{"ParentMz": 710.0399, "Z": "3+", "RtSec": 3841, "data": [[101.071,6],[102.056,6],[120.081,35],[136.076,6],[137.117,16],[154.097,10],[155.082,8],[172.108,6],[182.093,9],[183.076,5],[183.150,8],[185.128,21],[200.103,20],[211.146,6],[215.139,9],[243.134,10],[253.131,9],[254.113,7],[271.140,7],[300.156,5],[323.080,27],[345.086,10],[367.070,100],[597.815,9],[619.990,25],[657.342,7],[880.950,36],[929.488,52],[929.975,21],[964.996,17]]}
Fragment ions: 101.071 [a1+] | 102.056 [immonium E] | 172.108 [a2+] | 182.093 [b2-H2O+] | 183.076 [b2-NH3+] | 185.128 [y1+] | 200.103 [b2+] | 253.131 [b3-H2O+] | 254.113 [b3-NH3+] | 271.140 [b3+] | 300.156 [int LDA] | 619.990 [y15+++] | 880.950 [y14++] | 929.488 [y15++] | 964.996 [y16++]
Best hit: QAAPPIELDAVWEDIR[Label:13C(6)15N(4)]ER[Label:13C(6)15N(4)]
Assignment confidence: tentative
Observed mass: 2127.098 Da

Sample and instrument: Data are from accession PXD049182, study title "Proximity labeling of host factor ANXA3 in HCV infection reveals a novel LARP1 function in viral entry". The study looks for host proteins near annexin A3 (ANXA3) in hepatitis C virus-infected hepatoma cells, using BioID2 proximity labeling with SILAC quantification. ANXA3-BioID2 or BioID2-only cells, HCV-infected or uninfected, were biotin-labeled. Sample details: organism: Homo sapiens; hepatitis C virus; strain: Huh7.5; material: cell lysate streptavidin pull-down; extract: biotinylated proteins, streptavidin enrichment, in-gel trypsin digest. Protease for the digest: trypsin. The mass spectrometer used was Q Exactive, with HCD as the fragmentation method.